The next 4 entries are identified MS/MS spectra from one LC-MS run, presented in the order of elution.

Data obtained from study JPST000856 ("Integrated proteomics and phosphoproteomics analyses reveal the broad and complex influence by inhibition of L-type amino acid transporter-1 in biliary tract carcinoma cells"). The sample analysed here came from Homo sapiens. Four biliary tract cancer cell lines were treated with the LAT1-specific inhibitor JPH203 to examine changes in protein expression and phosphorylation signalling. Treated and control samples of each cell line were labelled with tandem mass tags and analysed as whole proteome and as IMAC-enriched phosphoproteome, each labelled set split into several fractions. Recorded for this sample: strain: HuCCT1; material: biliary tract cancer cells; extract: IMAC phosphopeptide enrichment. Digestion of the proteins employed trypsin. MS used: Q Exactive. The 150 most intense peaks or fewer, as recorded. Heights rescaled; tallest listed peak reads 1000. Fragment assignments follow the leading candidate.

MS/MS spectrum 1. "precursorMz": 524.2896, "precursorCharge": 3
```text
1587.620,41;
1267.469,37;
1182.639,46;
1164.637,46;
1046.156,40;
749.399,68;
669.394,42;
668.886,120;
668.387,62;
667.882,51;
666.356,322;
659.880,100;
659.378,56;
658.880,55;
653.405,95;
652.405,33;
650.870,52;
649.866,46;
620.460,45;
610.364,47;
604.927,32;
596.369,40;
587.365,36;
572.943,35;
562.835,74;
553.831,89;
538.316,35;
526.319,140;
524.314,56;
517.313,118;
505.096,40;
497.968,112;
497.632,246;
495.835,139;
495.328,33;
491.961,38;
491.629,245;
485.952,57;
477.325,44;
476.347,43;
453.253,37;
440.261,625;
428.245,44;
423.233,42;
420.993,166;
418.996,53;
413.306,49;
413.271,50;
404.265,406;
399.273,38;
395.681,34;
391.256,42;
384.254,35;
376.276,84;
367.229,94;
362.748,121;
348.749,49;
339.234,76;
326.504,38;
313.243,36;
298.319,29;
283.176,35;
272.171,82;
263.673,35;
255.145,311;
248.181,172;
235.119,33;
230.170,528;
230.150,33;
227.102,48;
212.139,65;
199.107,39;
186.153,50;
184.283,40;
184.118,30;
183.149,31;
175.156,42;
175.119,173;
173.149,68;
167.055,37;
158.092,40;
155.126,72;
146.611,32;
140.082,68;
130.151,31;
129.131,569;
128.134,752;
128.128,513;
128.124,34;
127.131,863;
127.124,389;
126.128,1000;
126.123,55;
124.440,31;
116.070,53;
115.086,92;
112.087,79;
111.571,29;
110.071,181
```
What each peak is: 175.119 = y1 +R; 272.171 = y2 +P; 440.261 = y4 +PA; 666.356 = y6 +PE; 367.229 = b1 +[TMT6plex]-H; 184.118 = b1²⁺; 362.748 = b2²⁺ +K[TMT6plex]; 453.253 = b3²⁺ +T[Phospho]; 158.092 = y1-NH3; 255.145 = y2-NH3; 423.233 = y4-NH3; 749.399 = y7-H3PO4; 553.831 = y8-H3PO4²⁺; 404.265 = b3-H3PO4²⁺; 517.313 = b5-H3PO4²⁺; 339.234 = a1; 491.629 = precursor-H3PO4³⁺; 199.107 = int(PE-CO); 227.102 = int(PE); 110.071 = imm(H); 112.087 = imm(R-NH3); 230.170 = tag ion; 126.123 = reporter; 126.128 = reporter; 127.124 = reporter; 127.131 = reporter; 128.124 = reporter; 128.128 = reporter; 128.134 = reporter; 129.131 = reporter; 491.961 = precursor-H3PO4³⁺ M+1
What it could be:
  [TMT6plex]-HK[TMT6plex]T[Phospho]PEPAPR, 0.99
Error: +2.3 ppm | Observed mass: 1569.847 Da

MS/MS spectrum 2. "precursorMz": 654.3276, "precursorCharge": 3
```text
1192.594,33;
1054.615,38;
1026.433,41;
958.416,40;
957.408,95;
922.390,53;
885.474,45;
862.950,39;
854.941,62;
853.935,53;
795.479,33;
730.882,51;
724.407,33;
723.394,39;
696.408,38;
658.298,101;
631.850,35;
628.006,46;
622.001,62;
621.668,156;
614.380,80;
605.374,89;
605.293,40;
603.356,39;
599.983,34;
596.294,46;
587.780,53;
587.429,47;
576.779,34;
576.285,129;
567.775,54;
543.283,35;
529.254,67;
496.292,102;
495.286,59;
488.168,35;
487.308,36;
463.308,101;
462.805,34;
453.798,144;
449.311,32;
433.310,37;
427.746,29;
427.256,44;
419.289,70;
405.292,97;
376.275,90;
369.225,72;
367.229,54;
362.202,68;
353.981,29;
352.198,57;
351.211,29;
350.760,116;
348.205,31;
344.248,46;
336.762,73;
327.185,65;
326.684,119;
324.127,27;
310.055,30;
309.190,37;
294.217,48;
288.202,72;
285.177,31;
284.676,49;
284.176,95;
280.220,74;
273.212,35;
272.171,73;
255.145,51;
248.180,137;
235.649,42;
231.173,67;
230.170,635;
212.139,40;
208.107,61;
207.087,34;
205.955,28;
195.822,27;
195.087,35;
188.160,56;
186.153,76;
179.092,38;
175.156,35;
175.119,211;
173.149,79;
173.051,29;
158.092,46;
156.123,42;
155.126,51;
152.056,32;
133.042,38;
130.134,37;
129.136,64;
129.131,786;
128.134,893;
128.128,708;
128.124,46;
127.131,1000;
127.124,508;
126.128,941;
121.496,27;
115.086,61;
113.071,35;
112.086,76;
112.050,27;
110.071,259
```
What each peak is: 175.119 = y1 +R; 272.171 = y2 +P; 369.225 = y3 +P; 529.254 = y4 +C[Carbamidomethyl]; 658.298 = y5 +Q[Deamidated]; 587.429 = b1 +[TMT6plex]-K[TMT6plex]; 294.217 = b1²⁺; 350.760 = b2²⁺ +L; 419.289 = b3²⁺ +H; 462.805 = b4²⁺ +S; 158.092 = y1-NH3; 255.145 = y2-NH3; 351.211 = y3-H2O; 352.198 = y3-NH3; 1026.433 = y9-H3PO4; 453.798 = b4-H2O²⁺; 603.356 = b7-H3PO4²⁺; 621.668 = precursor-H3PO4³⁺; 110.071 = imm(H); 112.086 = imm(R-NH3); 133.042 = imm(C(cam)); 230.170 = tag ion; 126.128 = reporter; 127.124 = reporter; 127.131 = reporter; 128.124 = reporter; 128.128 = reporter; 128.134 = reporter; 129.131 = reporter; 129.136 = reporter; 130.134 = reporter; 231.173 = tag ion M+1; 622.001 = precursor-H3PO4³⁺ M+1
What it could be:
  [TMT6plex]-K[TMT6plex]LHSPS[Phospho]DQ[Deamidated]C[Carbamidomethyl]PPR, 0.85
Error: -1.7 ppm | Observed mass: 1959.961 Da

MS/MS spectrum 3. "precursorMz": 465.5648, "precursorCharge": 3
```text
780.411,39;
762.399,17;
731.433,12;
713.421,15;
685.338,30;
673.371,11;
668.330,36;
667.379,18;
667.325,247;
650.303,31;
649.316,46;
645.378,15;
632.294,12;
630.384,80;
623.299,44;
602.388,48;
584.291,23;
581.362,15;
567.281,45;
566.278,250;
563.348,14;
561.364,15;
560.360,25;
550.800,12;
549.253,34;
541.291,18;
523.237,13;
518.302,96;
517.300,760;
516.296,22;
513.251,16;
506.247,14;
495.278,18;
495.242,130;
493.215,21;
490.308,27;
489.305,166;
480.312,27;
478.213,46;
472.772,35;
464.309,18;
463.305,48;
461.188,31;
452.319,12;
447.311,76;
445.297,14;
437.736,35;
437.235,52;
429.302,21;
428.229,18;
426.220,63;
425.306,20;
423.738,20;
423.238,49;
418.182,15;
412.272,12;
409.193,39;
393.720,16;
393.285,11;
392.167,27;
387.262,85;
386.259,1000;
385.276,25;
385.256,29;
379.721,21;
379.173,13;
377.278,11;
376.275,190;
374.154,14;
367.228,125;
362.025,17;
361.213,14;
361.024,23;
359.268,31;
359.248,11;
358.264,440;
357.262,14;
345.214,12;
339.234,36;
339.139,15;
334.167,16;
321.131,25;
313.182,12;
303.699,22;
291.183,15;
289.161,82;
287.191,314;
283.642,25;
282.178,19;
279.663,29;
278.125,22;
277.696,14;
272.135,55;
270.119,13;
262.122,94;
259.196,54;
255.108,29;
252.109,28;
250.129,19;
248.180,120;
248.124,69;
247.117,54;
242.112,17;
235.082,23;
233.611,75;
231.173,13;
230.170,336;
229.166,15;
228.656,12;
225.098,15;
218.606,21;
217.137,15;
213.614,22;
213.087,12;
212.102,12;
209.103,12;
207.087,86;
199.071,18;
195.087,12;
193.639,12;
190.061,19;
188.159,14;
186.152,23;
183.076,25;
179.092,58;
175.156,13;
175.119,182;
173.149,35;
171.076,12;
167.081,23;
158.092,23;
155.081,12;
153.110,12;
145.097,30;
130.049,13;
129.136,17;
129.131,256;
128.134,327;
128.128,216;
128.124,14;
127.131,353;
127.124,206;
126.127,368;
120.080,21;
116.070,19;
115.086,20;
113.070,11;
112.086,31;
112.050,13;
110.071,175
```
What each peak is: 175.119 = y1 +R; 289.161 = y2 +N; 426.220 = y3 +H; 213.614 = y3²⁺; 287.191 = b1 +[TMT6plex]-G; 386.259 = b2 +V; 517.300 = b3 +M; 630.384 = b4 +I; 731.433 = b5 +T; 158.092 = y1-NH3; 272.135 = y2-NH3; 409.193 = y3-NH3; 495.242 = y4-H3PO4; 248.124 = y4-H3PO4²⁺; 566.278 = y5-H3PO4; 283.642 = y5-H3PO4²⁺; 667.325 = y6-H3PO4; 334.167 = y6-H3PO4²⁺; 780.411 = y7-H3PO4; 713.421 = b5-H2O; 259.196 = a1; 358.264 = a2; 489.305 = a3; 602.388 = a4; 252.109 = int(HN); 110.071 = imm(H); 112.086 = imm(R-NH3); 230.170 = tag ion; 126.127 = reporter; 127.124 = reporter; 127.131 = reporter; 128.124 = reporter; 128.128 = reporter; 128.134 = reporter; 129.131 = reporter; 129.136 = reporter; 231.173 = tag ion M+1; 359.268 = a2 M+1; 387.262 = b2 M+1; 490.308 = a3 M+1; 518.302 = b3 M+1; 567.281 = y5-H3PO4 M+1; 668.330 = y6-H3PO4 M+1
What it could be:
  [TMT6plex]-GVMITAS[Phospho]HNR, 0.95
Error: -1.0 ppm | Observed mass: 1393.673 Da

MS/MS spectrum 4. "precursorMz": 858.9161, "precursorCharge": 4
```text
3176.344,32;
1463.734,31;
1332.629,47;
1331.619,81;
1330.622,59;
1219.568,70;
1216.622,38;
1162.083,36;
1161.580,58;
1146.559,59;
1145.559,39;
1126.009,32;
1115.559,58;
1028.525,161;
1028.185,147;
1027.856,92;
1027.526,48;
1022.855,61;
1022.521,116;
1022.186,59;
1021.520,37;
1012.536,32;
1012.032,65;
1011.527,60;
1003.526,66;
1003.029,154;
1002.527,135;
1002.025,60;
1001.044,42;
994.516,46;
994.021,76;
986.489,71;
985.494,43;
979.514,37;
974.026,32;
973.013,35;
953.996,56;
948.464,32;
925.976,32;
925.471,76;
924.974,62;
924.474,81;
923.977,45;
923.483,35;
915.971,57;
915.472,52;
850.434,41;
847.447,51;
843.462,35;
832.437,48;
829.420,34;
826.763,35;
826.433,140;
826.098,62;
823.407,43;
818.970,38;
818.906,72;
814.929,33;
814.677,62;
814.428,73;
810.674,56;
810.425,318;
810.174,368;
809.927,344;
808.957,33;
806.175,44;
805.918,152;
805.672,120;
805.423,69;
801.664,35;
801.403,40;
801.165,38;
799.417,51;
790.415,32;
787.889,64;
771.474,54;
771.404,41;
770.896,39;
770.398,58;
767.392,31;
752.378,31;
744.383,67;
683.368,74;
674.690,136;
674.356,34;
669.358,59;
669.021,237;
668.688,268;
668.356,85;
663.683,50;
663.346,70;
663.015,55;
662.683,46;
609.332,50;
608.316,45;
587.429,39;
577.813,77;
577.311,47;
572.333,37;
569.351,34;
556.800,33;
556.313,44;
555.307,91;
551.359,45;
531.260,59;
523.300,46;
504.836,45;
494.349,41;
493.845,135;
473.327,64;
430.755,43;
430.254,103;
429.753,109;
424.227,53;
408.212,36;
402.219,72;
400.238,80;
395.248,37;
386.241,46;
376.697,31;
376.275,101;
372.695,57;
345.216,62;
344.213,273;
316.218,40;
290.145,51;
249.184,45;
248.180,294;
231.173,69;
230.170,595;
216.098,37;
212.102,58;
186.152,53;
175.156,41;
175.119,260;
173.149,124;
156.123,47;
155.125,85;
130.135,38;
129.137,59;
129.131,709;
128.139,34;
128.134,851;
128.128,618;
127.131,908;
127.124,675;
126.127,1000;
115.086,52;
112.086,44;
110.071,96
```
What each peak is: 175.119 = y1 +R; 290.145 = y2 +D; 429.753 = y5²⁺ +PK[TMT6plex]N; 344.213 = b1 +[TMT6plex]-N; 555.307 = b3 +PN; 683.368 = b4 +Q; 770.398 = b5 +S; 985.494 = b7 +SQ; 1330.622 = b10 +VMD; 577.311 = y8-H3PO4²⁺; 1002.025 = y16-H3PO4²⁺; 316.218 = a1; 112.086 = imm(R-NH3); 230.170 = tag ion; 126.127 = reporter; 127.124 = reporter; 127.131 = reporter; 128.128 = reporter; 128.134 = reporter; 128.139 = reporter; 129.131 = reporter; 129.137 = reporter; 130.135 = reporter; 231.173 = tag ion M+1; 345.216 = b1 M+1; 430.254 = y5²⁺ M+1; 430.755 = y5²⁺ M+2; 556.313 = b3 M+1; 577.813 = y8-H3PO4²⁺ M+1; 771.404 = b5 M+1; 986.489 = b7 M+1; 1002.527 = y16-H3PO4²⁺ M+1; 1003.029 = y16-H3PO4²⁺ M+2; 1003.526 = y16-H3PO4²⁺ M+3; 1331.619 = b10 M+1; 1332.629 = b10 M+2
What it could be:
  [TMT6plex]-NPNQSSQVMDPPTARPTEPES[Phospho]PK[TMT6plex]NDR with an M+2 precursor, 0.90
Observed mass: 3431.635 Da (M+2 peak)